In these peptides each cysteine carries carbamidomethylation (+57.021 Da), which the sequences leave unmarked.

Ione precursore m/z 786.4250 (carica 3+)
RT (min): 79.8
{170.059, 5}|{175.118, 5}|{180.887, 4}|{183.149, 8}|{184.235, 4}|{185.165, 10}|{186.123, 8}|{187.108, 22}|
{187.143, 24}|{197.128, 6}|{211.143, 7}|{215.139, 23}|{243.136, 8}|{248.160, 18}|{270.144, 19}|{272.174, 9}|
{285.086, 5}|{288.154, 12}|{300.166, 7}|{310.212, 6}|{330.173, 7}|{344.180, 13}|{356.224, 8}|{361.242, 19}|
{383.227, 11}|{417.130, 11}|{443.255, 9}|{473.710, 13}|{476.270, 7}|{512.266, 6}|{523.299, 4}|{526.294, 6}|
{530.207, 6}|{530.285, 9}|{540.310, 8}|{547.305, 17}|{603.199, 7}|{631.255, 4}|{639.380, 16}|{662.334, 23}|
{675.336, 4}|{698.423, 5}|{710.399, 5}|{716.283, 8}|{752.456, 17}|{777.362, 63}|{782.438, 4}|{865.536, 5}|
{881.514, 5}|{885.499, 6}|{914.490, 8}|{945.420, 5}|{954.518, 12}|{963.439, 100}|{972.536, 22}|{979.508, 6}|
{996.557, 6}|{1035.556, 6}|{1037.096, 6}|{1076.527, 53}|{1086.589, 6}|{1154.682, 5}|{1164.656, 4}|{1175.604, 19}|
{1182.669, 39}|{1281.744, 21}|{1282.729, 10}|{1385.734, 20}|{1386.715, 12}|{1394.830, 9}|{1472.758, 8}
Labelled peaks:
183.149  internal-PL-CO
186.123  internal-GK
187.108  b2
187.143  internal-TL-CO
197.128  internal-TL-H2O
211.143  internal-PL
215.139  internal-TL
243.136  internal-LE
248.160  y2
270.144  b3-H2O
288.154  b3
310.212  internal-PLV
344.180  internal-TLE
361.242  y3
383.227  b4-H2O
443.255  b9 2+
473.710  y8-NH3 2+
476.270  y4
512.266  b5-H2O
526.294  b11-H2O 2+
530.285  b5
547.305  y5
662.334  y6
777.362  y7
782.438  b15-NH3 2+
885.499  b9
914.490  y17 2+
945.420  y8-H2O
954.518  b10-H2O
963.439  y8
972.536  b10
1035.556  y19 2+
1076.527  y9
1154.682  a12
1164.656  b12-H2O
1175.604  y10
1182.669  b12
1281.744  b13
1385.734  y12
1394.830  b14
1472.758  y13
Rank 1: SVTLELGGKSPLVIWDDADLTK [very high]
Backbone bonds with an ion: 14 of 21
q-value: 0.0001
Observed mass: 2356.253 Da
Order taken from the database: S1-V2, L4-E5, L6-K9, P11-L12, T21-K22

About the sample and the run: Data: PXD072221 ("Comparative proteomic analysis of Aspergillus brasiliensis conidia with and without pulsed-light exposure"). Organism(s): Aspergillus brasiliensis CBS 101740. The digestion used trypsin. Analysis was carried out on Q Exactive HF.